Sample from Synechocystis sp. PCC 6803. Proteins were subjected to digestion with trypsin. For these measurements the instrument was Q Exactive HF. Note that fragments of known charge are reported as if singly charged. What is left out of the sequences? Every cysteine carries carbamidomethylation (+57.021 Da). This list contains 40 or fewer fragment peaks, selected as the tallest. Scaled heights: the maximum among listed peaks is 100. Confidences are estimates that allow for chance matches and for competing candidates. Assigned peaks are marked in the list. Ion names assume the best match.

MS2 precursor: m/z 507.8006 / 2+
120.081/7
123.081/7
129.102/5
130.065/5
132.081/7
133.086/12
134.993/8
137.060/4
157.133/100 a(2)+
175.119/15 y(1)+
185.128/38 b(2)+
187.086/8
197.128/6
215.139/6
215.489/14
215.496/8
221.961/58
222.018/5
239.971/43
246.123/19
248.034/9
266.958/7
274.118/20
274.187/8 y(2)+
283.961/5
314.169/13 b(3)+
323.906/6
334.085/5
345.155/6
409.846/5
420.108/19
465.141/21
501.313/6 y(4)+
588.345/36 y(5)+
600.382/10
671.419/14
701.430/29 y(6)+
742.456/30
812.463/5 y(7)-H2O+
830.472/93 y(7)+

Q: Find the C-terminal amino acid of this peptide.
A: Arginine (R)

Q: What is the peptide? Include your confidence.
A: {"AIELSNIVR": 0.99}

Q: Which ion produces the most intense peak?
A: m/z 157.133: a(2)+, the first 2 residues (AI), charge 1+, minus CO.

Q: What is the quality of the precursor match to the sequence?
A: Theory gives m/z 507.8007; the error is then -0.3 ppm.

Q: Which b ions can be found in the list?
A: b2 and b3.